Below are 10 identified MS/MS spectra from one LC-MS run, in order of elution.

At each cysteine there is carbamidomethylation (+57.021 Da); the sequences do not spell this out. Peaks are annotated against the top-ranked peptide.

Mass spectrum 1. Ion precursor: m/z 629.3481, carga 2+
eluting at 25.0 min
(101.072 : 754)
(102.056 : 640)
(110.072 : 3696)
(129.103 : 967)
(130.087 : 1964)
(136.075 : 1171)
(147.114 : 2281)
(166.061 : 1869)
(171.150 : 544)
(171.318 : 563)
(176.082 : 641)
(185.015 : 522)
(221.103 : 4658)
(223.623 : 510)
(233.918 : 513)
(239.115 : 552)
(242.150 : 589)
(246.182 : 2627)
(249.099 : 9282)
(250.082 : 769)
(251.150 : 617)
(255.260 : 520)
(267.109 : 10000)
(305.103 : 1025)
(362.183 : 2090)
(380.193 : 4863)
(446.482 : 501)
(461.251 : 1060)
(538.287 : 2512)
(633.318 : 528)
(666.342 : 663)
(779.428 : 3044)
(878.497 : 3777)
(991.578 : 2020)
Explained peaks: imm Q 101.072, a(1) 102.056, imm H 110.072, y(1)-H2O 129.103, y(1)-NH3 130.087, imm Y 136.075, y(1) 147.114, a(2) 239.115, int(LQ) 242.150, y(2) 246.182, b(2)-H2O 249.099, int(HI) 251.150, b(2) 267.109, b(3)-H2O 362.183, b(3) 380.193, b(4)-H2O 461.251, y(4) 538.287, y(5) 666.342, y(6) 779.428, y(7) 878.497, y(8) 991.578
Candidates, best first:
  EHIVLQYEVK (prob. 0.99)

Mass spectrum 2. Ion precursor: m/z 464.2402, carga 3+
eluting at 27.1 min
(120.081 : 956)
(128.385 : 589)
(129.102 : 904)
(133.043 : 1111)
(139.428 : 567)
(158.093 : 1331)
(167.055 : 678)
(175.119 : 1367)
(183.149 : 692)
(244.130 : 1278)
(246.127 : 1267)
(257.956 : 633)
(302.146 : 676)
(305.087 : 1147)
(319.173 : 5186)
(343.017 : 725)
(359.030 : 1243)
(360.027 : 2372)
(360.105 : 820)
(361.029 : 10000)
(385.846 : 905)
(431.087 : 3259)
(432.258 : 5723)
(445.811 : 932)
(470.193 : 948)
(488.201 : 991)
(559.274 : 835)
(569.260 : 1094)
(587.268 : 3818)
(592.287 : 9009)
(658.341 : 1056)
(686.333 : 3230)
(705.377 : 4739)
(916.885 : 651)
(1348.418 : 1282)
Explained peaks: imm C(cam) 133.043, y(1)-NH3 158.093, y(1) 175.119, b(2) 244.130, y(3)-NH3 302.146, y(3) 319.173, int(DED) 360.105, y(4) 432.258, b(4)-H2O 470.193, b(4) 488.201, a(5) 559.274, b(5)-H2O 569.260, b(5) 587.268, y(5) 592.287, a(6) 658.341, b(6) 686.333, y(6) 705.377
Candidates, best first:
  KDEDVVICLSGR (prob. 0.99)

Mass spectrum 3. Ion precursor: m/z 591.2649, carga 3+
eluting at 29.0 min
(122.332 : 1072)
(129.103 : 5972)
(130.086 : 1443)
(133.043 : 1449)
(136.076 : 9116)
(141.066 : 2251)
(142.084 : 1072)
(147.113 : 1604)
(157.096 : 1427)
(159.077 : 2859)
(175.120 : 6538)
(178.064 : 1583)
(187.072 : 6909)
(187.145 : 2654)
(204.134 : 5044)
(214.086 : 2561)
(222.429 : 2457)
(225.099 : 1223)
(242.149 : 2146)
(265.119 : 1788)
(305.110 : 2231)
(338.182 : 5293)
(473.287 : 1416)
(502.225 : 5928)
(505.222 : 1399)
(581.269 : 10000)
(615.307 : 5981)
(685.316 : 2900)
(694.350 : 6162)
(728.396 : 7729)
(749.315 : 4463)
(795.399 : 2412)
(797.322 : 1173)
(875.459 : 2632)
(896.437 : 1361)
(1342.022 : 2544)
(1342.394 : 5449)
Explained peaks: imm C(cam) 133.043, imm Y 136.076, a(2) 159.077, y(1) 175.120, b(2) 187.072, y(2) 338.182, y(4) 581.269, y(5) 694.350, y(6) 795.399, y(7) 896.437
Candidates, best first:
  GELQCCGATTLNEYR (prob. 0.99)

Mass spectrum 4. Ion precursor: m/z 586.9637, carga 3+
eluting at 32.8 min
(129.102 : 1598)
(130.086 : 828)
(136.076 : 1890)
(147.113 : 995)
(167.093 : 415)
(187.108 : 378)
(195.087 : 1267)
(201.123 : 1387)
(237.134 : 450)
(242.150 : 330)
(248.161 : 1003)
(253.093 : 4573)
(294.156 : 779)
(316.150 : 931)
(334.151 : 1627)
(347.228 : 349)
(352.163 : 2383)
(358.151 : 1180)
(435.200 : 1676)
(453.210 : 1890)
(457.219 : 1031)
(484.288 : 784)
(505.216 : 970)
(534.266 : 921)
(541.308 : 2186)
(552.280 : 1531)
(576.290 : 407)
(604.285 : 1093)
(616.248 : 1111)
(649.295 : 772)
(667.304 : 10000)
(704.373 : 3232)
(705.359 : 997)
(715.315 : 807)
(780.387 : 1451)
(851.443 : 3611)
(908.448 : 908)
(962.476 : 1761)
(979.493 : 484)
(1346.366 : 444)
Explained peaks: y(1)-H2O 129.102, y(1)-NH3 130.086, imm Y 136.076, y(1) 147.113, int(GH-CO) 167.093, int(GH) 195.087, int(VT) 201.123, int(HV) 237.134, int(IQ) 242.150, y(2) 248.161, b(2) 253.093, int(GHV) 294.156, int(DVT) 316.150, y(3) 347.228, b(3) 352.163, int(YGH) 358.151, b(4)-H2O 435.200, b(4) 453.210, int(YGHV) 457.219, y(4) 484.288, int(FYGH) 505.216, b(5)-H2O 534.266, y(5) 541.308, b(5) 552.280, b(6)-H2O 649.295, b(6) 667.304, y(6) 704.373, b(7) 780.387, y(7) 851.443, b(8) 908.448, y(8)-NH3 962.476, y(8) 979.493
Candidates, best first:
  HDVTVDIQFYGHVTK (prob. 0.90)

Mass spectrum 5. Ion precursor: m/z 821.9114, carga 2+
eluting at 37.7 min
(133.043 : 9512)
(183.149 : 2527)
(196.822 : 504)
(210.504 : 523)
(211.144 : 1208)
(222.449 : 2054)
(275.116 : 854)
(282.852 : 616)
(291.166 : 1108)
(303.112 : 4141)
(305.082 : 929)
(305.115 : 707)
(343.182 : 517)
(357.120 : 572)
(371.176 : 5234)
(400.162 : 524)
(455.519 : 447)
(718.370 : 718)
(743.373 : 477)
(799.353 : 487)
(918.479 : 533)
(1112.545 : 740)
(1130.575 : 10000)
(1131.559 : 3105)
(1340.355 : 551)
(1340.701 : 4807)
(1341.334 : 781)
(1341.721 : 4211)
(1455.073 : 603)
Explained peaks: imm C(cam) 133.043, a(3) 275.116, y(3) 291.166, b(3) 303.112, int(CPL) 371.176, b(4) 400.162, y(7) 718.370, y(9) 918.479, y(11)-H2O 1112.545, y(11) 1130.575, y(13) 1340.701
Candidates, best first:
  AACPLPDTVEQAVGSK (prob. 0.90)

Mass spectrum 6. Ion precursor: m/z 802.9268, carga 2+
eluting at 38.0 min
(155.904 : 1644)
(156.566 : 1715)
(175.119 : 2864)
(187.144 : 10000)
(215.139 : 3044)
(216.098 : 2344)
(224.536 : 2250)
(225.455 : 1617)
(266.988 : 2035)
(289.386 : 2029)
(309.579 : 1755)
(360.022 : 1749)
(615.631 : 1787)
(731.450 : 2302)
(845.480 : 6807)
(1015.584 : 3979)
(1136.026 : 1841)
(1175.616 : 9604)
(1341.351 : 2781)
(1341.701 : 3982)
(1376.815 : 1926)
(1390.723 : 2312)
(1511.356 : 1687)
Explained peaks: y(1) 175.119, a(2) 187.144, b(2) 215.139, int(SQ) 216.098, y(7) 731.450, y(8) 845.480, y(10) 1015.584, y(11) 1175.616, y(13) 1390.723
Candidates, best first:
  TLSQCGINSGSIVLR (prob. 0.90)

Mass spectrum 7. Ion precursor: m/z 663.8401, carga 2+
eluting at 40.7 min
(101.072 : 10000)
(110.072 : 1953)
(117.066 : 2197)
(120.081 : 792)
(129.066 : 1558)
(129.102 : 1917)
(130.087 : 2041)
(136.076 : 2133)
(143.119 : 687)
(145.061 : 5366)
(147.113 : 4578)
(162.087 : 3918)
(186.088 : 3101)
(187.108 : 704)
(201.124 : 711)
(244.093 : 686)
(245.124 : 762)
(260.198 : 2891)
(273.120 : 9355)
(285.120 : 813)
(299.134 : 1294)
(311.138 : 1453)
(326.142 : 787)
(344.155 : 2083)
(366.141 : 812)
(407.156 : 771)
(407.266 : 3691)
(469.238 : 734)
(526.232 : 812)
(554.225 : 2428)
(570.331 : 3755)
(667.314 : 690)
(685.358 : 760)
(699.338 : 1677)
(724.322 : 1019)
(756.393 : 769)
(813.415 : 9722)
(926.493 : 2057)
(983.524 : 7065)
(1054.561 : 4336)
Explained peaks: imm Q 101.072, a(2) 117.066, imm F 120.081, int(AG) 129.066, y(1)-H2O 129.102, y(1)-NH3 130.087, imm Y 136.076, b(2) 145.061, y(1) 147.113, int(GQ) 186.088, int(GAD) 244.093, a(3) 245.124, y(2) 260.198, b(3) 273.120, int(YF) 311.138, b(4) 344.155, int(GADY) 407.156, y(3) 407.266, y(4) 570.331, y(5) 685.358, y(6) 756.393, y(7) 813.415, y(8) 926.493, y(9) 983.524, y(10) 1054.561
Candidates, best first:
  SGQAGLGADYFIK (prob. 0.99)

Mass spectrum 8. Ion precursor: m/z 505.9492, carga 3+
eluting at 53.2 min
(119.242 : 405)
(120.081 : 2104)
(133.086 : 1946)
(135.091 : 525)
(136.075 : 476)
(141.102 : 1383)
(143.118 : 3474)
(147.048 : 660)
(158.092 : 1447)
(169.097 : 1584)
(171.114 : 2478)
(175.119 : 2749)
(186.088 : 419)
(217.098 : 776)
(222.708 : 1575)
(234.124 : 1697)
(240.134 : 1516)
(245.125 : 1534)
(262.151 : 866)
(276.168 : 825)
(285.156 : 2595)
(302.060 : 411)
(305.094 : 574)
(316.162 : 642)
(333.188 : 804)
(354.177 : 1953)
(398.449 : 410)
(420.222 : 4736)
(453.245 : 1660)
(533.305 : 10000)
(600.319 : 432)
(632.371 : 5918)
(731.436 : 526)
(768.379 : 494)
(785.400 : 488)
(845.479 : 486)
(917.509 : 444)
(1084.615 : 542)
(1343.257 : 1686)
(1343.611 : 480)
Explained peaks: imm F 120.081, int(PA-CO) 141.102, a(2) 143.118, y(1)-NH3 158.092, int(PA) 169.097, b(2) 171.114, y(1) 175.119, int(AN) 186.088, int(PAA) 240.134, y(2)-NH3 245.125, y(2) 262.151, b(3) 285.156, y(3)-NH3 316.162, y(3) 333.188, int(PAAN) 354.177, y(4) 420.222, int(PAANV) 453.245, y(5) 533.305, b(6) 600.319, y(6) 632.371, y(7) 731.436, b(8)-NH3 768.379, b(8) 785.400, y(8) 845.479, y(11) 1084.615
Candidates, best first:
  AVNFPAANVVLSASR (prob. 0.99)

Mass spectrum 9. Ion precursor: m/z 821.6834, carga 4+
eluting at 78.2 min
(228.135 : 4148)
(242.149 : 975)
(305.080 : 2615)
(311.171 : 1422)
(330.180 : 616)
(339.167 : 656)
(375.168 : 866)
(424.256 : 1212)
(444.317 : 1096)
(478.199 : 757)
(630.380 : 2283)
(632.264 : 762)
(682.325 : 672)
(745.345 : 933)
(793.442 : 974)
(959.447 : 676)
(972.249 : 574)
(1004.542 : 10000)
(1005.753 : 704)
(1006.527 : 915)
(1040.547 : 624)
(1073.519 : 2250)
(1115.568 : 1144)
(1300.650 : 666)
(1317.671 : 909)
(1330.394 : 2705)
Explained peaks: b(2) 228.135, int(LQ) 242.149, b(3)-H2O 311.171, int(CLT) 375.168, b(4)-H2O 424.256, y(4) 444.317, y(6) 630.380, int(PNYGEA) 632.264, y(7) 793.442, y(9) 1004.542, y(21)-H2O^2 1040.547, b(9) 1073.519, y(10)-NH3 1115.568, b(12) 1300.650, y(12) 1317.671
Candidates, best first:
  NITLQCLTEIGGLQIGGPTGQQPNYGEALIK (prob. 0.90)

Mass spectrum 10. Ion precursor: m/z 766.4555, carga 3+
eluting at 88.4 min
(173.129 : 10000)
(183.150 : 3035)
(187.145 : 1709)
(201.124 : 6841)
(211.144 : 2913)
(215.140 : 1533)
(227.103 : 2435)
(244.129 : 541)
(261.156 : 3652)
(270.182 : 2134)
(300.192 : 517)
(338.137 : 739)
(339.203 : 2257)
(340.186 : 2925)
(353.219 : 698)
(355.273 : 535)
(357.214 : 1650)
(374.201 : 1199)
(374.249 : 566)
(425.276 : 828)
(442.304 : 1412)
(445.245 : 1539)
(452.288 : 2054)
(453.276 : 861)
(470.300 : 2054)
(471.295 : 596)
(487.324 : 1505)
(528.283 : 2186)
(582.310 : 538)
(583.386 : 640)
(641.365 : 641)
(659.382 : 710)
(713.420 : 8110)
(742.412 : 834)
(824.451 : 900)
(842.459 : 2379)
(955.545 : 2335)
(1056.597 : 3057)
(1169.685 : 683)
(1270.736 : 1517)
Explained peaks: a(2) 173.129, int(IP-CO) 183.150, int(TL-CO) 187.145, b(2) 201.124, int(IP) 211.144, int(TL) 215.140, int(EP) 227.103, y(2)-NH3 244.129, y(2) 261.156, int(LVG) 270.182, b(3) 300.192, b(4)-H2O 339.203, int(LEP) 340.186, b(4) 357.214, a(5) 442.304, int(PLYA) 445.245, b(5)-H2O 452.288, b(5) 470.300, y(4) 487.324, b(6) 583.386, int(PLYATL) 659.382, y(6) 713.420, y(7)-H2O 824.451, y(7) 842.459, y(8) 955.545, y(9) 1056.597, y(10) 1169.685, y(11) 1270.736
Candidates, best first:
  SLVGLIPLYATLTLEPELINK (prob. 0.99)

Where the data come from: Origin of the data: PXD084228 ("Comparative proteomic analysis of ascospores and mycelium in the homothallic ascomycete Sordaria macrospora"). The sample comes from Sordaria macrospora. Mycelium (liquid SWG, 4 days) or ascospores (solid SWG, 9-12 days) ground in liquid nitrogen, lysed; 12% SDS-PAGE lanes cut into 6 slices, in-gel digestion, C18 STAGE tips; nanoLC C18 on Q Exactive HF, data-dependent top-10 HCD. Conditions of this sample: genotype: wild type; medium: SWG medium. The protease here was trypsin. Which instrument and fragmentation? Q Exactive HF and HCD.